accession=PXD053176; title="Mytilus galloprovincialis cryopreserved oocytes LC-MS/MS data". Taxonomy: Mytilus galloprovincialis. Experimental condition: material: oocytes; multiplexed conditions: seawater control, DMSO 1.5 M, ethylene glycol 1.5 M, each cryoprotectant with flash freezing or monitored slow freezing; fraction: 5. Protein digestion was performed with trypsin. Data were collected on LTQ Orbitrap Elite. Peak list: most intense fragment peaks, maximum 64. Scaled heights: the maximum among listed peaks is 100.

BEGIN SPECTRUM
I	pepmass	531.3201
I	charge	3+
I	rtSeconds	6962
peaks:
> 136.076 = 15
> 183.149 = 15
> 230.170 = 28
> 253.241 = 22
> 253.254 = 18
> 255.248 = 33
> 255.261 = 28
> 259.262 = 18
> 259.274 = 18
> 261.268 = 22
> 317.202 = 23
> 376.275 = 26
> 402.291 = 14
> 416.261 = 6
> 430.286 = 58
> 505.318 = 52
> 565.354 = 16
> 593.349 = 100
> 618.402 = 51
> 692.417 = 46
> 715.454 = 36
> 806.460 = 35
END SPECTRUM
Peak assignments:
immonium Y 136.076
tag ion 230.170
b(1) 317.202
y(1) 376.275
a(2) 402.291
b(2) 430.286
y(2) 505.318
a(3) 565.354
b(3) 593.349
y(3) 618.402
b(4) 692.417
y(4) 715.454
b(5) 806.460
Best hit: (tmt)-SIYVNAPLEK(tmt)
Est. probability: 99%
Mods: a TMT 6/10/11-plex tag on the N-terminus and a TMT 6/10/11-plex tag on K10 | Mass error: -0.1 ppm | Backbone bonds with an ion: 9 of 9 | Species: Mytilus galloprovincialis